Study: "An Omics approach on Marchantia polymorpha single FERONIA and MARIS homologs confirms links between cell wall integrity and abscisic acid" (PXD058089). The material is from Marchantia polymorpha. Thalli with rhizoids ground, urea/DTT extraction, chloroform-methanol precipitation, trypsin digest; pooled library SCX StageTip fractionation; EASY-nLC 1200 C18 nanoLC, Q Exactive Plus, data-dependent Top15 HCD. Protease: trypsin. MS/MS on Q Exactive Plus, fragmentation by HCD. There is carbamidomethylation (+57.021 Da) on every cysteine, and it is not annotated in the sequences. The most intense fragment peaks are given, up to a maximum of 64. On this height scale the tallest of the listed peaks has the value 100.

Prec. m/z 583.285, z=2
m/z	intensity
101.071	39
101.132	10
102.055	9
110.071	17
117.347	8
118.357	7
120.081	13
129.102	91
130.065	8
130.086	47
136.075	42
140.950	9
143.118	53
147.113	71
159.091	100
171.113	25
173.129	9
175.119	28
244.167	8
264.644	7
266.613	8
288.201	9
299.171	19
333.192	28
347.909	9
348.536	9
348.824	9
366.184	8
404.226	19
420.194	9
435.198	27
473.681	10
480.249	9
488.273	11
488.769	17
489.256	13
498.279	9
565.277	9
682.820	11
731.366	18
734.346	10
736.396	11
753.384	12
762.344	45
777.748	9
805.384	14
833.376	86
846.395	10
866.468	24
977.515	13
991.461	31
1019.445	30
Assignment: YRDPTEAWK [99%]
PTMs: none
Calculated mass: 1164.5564 Da
Backbone bonds with an ion: 5 of 8
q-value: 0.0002
Measured neutral mass: 1164.555 Da
Peaks accounted for: 102.055 (imm(E)), 129.102 (y1-H2O), 130.086 (y1-NH3), 136.075 (imm(Y)), 147.113 (y1), 159.091 (imm(W)), 333.192 (y2), 366.184 (y6++), 404.226 (y3), 435.198 (b3), 731.366 (y6), 734.346 (a6), 762.344 (b6), 805.384 (a7), 833.376 (b7), 846.395 (y7), 991.461 (a8), 1019.445 (b8)